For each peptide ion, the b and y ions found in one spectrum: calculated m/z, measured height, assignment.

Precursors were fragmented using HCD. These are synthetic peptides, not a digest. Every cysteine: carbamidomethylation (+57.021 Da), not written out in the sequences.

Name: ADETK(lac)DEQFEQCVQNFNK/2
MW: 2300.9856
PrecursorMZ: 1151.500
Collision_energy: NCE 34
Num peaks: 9
147.113 62 y1
187.071 55 b2
261.156 63 y2
316.114 25 b3
408.224 59 y3
522.267 100 y4
650.326 57 y5
749.394 47 y6
1136.474 26 b9

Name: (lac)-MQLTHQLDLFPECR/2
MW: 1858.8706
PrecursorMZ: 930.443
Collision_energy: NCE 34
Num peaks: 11
175.119 47 y1
204.069 32 b1
332.127 100 b2
445.212 28 b3
546.259 17 b4
683.318 5 b5
811.377 24 b6
924.461 10 b7
1039.488 14 b8
1152.572 5 b9
1299.640 6 b10

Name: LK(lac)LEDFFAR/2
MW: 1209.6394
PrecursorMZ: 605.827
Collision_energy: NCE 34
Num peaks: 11
175.119 13 y1
246.156 4 y2
314.207 27 b2
393.224 3 y3
427.292 3 b3
540.293 25 y4
549.285 3 y8^2
655.320 17 y5
784.362 37 y6
897.446 100 y7
1097.563 13 y8

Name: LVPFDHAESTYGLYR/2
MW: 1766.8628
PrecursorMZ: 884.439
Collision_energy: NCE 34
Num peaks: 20
175.119 26 y1
213.160 10 b2
310.213 3 b3
338.182 7 y2
451.266 2 y3
508.288 13 y4
598.788 28 y10^2
656.302 11 y11^2
671.351 12 y5
729.836 11 y12^2
772.399 16 y6
778.362 51 y13^2
827.897 1 y14^2
859.431 51 y7
988.473 77 y8
1059.510 100 y9
1196.569 51 y10
1311.596 27 y11
1458.665 12 y12
1555.718 23 y13

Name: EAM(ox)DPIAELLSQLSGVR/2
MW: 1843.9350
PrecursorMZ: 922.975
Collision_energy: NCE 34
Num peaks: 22
175.119 45 y1
201.087 14 b2
274.187 5 y2
331.209 18 y3
348.122 17 b3
418.241 35 y4
463.149 13 b4
531.325 17 y5
560.202 7 b5
659.383 21 y6
673.286 8 b6
744.323 9 b7
746.416 81 y7
859.500 68 y8
873.366 6 b8
972.584 51 y9
986.450 5 b9
1101.626 66 y10
1172.663 100 y11
1285.747 13 y12
1382.800 67 y13
1497.827 9 y14

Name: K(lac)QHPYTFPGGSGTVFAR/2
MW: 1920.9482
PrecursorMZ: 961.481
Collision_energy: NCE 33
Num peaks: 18
175.119 10 y1
329.182 14 b2
393.224 1 y3
466.241 51 b3
474.749 2 y10^2
726.357 1 b5
728.865 5 y14^2
737.394 1 y7
797.394 8 y15^2
851.437 4 y9
948.490 47 y10
974.473 7 b7
1095.558 16 y11
1196.606 20 y12
1359.669 17 y13
1430.670 2 b13
1456.722 100 y14
1593.781 7 y15

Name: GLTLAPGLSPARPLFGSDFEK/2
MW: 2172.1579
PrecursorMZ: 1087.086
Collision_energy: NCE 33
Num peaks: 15
147.113 22 y1
171.113 14 b2
272.160 66 b3
276.155 7 y2
385.245 13 b4
423.224 20 y3
456.282 10 b5
859.449 65 y16^2
894.968 16 y17^2
1039.510 9 y9
1363.700 21 y12
1450.733 19 y13
1620.838 9 y15
1717.891 100 y16
1788.928 13 y17

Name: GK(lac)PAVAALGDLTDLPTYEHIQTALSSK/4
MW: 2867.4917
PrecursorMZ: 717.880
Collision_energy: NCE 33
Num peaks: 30
147.113 20 y1
234.145 18 y2
258.145 34 b2
321.177 21 y3
334.192 7 b7^2
355.198 5 b3
426.235 6 b4
434.261 10 y4
492.256 7 y13^3
492.777 9 y9^2
505.298 6 y5
525.303 17 b5
596.340 22 b6
606.346 13 y6
667.377 41 b7
689.354 8 y12^2
734.404 12 y7
737.880 100 y13^2
780.461 11 b8
794.422 17 y14^2
847.488 7 y8
851.936 12 y15^2
902.460 19 y16^2
952.510 12 b10
959.002 6 y17^2
984.547 20 y9
1113.590 19 y10
1276.653 7 y11
1377.701 6 y12
1474.754 35 y13

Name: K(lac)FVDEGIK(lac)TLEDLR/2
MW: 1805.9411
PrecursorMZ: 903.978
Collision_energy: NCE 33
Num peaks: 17
175.119 26 y1
288.203 100 y2
348.192 65 b2
403.230 15 y3
447.260 46 b3
532.273 11 y4
562.287 12 b4
645.357 13 y5
746.404 39 y6
861.435 4 b7
946.520 60 y7
1059.604 20 y8
1116.626 72 y9
1245.668 51 y10
1360.695 78 y11
1459.764 66 y12
1606.832 10 y13

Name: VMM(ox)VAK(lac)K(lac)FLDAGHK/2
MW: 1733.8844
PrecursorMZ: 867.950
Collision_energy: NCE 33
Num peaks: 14
147.113 28 y1
231.116 36 b2
284.172 14 y2
341.193 27 y3
378.152 81 b3
412.230 75 y4
527.257 31 y5
548.257 17 b5
640.341 27 y6
787.410 55 y7
987.526 82 y8
1187.642 61 y9
1258.679 100 y10
1357.747 43 y11

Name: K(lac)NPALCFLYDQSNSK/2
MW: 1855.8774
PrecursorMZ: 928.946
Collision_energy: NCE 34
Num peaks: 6
147.113 41 y1
234.145 100 y2
315.166 8 b2
412.219 11 b3
596.340 4 b5
841.369 7 y7

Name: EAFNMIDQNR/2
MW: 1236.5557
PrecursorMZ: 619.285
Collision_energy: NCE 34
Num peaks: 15
175.119 15 y1
201.087 31 b2
289.162 10 y2
323.169 1 y5^2
348.155 4 b3
417.220 58 y3
462.198 4 b4
532.247 100 y4
593.239 3 b5
645.331 97 y5
706.323 1 b6
776.372 67 y6
890.415 73 y7
1037.483 28 y8
1108.520 3 y9

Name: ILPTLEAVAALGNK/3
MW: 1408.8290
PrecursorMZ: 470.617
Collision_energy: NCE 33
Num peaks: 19
147.113 14 y1
216.134 8 y4^2
227.175 27 b2
261.156 20 y2
287.171 3 y6^2
318.177 60 y3
324.228 3 b3
425.276 6 b4
431.261 57 y4
502.298 65 y5
573.336 100 y6
592.338 3 y12^2
667.403 11 b6
672.404 17 y7
738.440 9 b7
743.441 22 y8
872.484 12 y9
985.568 15 y10
1086.615 11 y11

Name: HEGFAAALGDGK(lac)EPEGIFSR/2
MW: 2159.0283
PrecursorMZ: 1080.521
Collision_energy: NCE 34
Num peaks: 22
175.119 46 y1
267.109 50 b2
324.130 17 b3
409.219 8 y3
471.199 19 b4
542.236 18 b5
579.325 21 y5
613.273 26 b6
684.310 22 b7
797.394 14 b8
805.420 100 y7
934.463 7 y8
969.442 9 b10
1191.600 62 y10
1306.627 10 y11
1355.623 10 b13
1363.649 44 y12
1476.733 12 y13
1547.770 19 y14
1618.807 13 y15
1689.844 13 y16
1893.934 18 y18